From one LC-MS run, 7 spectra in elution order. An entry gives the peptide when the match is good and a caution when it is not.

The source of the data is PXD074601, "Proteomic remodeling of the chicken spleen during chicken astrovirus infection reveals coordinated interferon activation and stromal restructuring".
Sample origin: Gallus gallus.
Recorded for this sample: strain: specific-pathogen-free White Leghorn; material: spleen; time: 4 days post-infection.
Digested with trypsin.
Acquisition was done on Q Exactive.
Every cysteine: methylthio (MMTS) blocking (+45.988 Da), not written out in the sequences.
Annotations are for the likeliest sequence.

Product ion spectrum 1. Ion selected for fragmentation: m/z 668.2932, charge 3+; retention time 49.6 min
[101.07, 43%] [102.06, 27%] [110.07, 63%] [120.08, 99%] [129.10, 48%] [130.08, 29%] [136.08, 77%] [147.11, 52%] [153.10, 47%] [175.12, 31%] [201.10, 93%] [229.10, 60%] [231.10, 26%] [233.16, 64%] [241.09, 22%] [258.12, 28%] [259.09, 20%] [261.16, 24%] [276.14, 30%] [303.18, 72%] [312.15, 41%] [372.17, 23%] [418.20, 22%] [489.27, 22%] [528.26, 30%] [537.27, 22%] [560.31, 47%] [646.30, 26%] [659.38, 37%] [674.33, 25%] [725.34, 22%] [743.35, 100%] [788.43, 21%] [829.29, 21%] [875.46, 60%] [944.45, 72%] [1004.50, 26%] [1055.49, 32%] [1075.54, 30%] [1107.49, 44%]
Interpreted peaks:
mz,ion
829.29,b8
102.06,immonium E
110.07,immonium H
136.08,immonium Y
Best candidate: TSEHDGSDYSTYHEMLK as its M+3 isotope
Estimated confidence: 0.60
Precursor neutral mass: 2001.858 Da (M+3 peak)

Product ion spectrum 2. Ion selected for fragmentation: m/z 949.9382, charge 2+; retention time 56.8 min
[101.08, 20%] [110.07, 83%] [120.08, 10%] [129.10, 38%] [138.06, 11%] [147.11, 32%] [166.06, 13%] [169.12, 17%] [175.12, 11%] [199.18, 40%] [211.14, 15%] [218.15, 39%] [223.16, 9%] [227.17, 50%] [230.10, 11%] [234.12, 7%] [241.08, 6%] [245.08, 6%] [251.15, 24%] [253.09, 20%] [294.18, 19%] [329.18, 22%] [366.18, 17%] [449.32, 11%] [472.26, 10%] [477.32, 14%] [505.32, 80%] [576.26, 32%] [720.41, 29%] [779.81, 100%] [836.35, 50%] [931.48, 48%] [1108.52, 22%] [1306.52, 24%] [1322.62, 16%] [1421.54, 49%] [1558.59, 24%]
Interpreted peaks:
mz,ion
147.11,y1 +K
218.15,y2 +A
576.26,y5 +NDE
1306.52,y11
1421.54,y12 +D
1558.59,y13 +H
779.81,y13 2+
836.35,y14 2+ +I
227.17,b2 +LI
477.32,b4 +IH
1108.52,b9
1322.62,b11 +VD
129.10,y1-H2O
329.18,y3-H2O
199.18,a2
449.32,a4
223.16,int. IH-CO
245.08,int. DE
251.15,int. IH
253.09,int. HD
366.18,int. IHD
110.07,immonium H
Best candidate: LIIHDEEEEVDNDEAK as its M+1 isotope
Estimated confidence: 0.99
PTMs: none | Calculated monoisotopic mass: 1896.8589 Da | Bond coverage: 8 of 15 | Organism: Gallus gallus | Precursor neutral mass: 1897.862 Da (M+1 peak)

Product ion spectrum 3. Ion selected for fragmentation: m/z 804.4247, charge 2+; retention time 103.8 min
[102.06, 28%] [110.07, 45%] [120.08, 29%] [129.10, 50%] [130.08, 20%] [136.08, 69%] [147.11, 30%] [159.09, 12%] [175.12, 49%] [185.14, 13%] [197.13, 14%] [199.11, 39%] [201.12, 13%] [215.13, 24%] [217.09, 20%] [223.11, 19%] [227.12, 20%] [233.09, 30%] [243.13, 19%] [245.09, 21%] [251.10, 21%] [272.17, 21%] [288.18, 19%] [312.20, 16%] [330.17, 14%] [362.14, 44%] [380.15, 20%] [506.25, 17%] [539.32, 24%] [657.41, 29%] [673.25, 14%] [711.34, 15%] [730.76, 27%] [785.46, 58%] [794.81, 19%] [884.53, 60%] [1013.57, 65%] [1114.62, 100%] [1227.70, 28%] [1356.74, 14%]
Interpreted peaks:
mz,ion
175.12,y1 +R
657.41,y5
785.46,y6 +Q
884.53,y7 +V
1013.57,y8 +E
1114.62,y9 +T
1227.70,y10 +L
1356.74,y11 +E
251.10,b2 +YS
380.15,b3 +E
233.09,b2-H2O
362.14,b3-H2O
223.11,a2
330.17,int. SEL
102.06,immonium E
136.08,immonium Y
Best candidate: YSELTEVQQQLIR as its M+1 isotope
Estimated confidence: 0.99
PTMs: none | Calculated monoisotopic mass: 1605.8362 Da | Bond coverage: 8 of 12 | Organism: Gallus gallus | Precursor neutral mass: 1606.835 Da (M+1 peak)

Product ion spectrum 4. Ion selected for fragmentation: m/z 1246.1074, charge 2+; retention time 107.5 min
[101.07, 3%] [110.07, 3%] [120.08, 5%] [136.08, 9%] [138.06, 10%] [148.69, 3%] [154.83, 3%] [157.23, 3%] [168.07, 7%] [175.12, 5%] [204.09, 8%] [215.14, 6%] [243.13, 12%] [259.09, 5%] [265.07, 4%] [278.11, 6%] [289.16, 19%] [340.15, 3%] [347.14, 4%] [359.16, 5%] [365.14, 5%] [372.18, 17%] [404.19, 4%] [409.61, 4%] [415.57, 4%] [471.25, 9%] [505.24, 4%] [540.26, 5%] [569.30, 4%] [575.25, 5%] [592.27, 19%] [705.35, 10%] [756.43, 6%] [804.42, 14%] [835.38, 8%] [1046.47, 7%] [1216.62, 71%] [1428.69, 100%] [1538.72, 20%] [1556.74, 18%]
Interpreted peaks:
mz,ion
175.12,y1 +R
289.16,y3 +GG
404.19,y4 +D
505.24,y5 +T
592.27,y6 +S
705.35,y7 +L
804.42,y8 +V
1216.62,y12
1428.69,y14 +PD
1556.74,y15 +Q
243.13,b2 +LE
372.18,b3 +E
471.25,b4 +V
835.38,b7 +YNS
575.25,y6-NH3
1538.72,y15-H2O
215.14,a2
259.09,int. EE
278.11,int. YN
365.14,int. YNS
101.07,immonium Q
136.08,immonium Y
Best candidate: LEEVYNSVQPDPESVVLSTDGGR as its M+1 isotope
Estimated confidence: 0.99
PTMs: none | Calculated monoisotopic mass: 2489.1922 Da | Bond coverage: 14 of 22 | Organism: Gallus gallus | Precursor neutral mass: 2490.200 Da (M+1 peak)

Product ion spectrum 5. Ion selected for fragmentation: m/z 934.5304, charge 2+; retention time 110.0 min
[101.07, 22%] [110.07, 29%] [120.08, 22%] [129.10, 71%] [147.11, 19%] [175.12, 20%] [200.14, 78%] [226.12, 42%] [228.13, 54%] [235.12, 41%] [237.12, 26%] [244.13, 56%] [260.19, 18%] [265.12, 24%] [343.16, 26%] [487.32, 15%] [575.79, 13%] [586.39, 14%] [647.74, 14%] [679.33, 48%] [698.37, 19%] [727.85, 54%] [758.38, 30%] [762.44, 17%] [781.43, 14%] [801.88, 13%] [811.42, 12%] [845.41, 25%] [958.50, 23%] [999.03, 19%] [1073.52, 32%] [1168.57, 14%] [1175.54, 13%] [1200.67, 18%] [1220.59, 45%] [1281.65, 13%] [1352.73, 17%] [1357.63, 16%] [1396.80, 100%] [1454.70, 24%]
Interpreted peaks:
mz,ion
147.11,y1 +K
260.19,y2 +L
487.32,y4 +QV
586.39,y5 +V
1200.67,y11
1396.80,y13 +PV
228.13,b2 +NI
343.16,b3 +D
1168.57,b11
129.10,y1-H2O
575.79,b11-H2O 2+
200.14,a2
101.07,immonium Q
Best candidate: NIDKPVAEDSVLVQVLK as its M+1 isotope
Estimated confidence: 0.99
PTMs: none | Calculated monoisotopic mass: 1866.0462 Da | Bond coverage: 9 of 16 | Organism: Gallus gallus | Precursor neutral mass: 1867.046 Da (M+1 peak)

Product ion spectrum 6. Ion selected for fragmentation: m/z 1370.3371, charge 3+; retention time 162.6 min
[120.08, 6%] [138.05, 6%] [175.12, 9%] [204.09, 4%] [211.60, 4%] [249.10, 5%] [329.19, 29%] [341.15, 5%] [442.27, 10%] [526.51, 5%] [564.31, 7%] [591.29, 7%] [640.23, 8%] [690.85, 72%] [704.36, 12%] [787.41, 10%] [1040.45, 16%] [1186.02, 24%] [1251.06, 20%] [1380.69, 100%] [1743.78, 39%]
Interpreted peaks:
mz,ion
175.12,y1 +R
329.19,y3 +GP
591.29,y5 +FD
1380.69,y13
690.85,y13 2+
1251.06,b21 2+
249.10,b2-NH3
1040.45,b17-NH3 2+
1186.02,b20-NH3 2+
120.08,immonium F
Best candidate: QHEDFVWLHDTLSETEEYAGLIIPPAPSKPDFDGPR as its M+2 isotope
Estimated confidence: 0.60
Precursor neutral mass: 4107.989 Da (M+2 peak)

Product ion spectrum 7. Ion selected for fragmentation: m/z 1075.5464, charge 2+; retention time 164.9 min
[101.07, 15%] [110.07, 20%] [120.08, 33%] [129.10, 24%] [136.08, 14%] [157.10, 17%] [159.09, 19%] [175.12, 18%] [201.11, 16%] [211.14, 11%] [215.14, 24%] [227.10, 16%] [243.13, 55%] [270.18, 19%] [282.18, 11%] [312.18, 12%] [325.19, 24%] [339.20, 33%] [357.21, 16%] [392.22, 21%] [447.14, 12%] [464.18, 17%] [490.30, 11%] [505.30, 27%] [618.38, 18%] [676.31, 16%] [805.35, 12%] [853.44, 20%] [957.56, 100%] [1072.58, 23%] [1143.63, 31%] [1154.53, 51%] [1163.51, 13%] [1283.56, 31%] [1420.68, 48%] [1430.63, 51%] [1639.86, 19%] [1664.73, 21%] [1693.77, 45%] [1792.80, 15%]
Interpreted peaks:
mz,ion
392.22,y4
505.30,y5 +L
618.38,y6 +L
957.56,y9 +PEL
1072.58,y10 +D
1143.63,y11 +A
1420.68,y13 +CQ
157.10,b2 +GV
270.18,b3 +L
357.21,b4 +S
339.20,b4-H2O
129.10,a2
215.14,int. EL-CO
227.10,int. PE
243.13,int. EL
101.07,immonium Q
159.09,immonium W
Best candidate: GVLSVSWCQADPELLLSSAK as its M+1 isotope
Estimated confidence: 0.90
PTMs: only the fixed ones | Calculated monoisotopic mass: 2148.0595 Da | Bond coverage: 10 of 19 | Precursor neutral mass: 2149.078 Da (M+1 peak)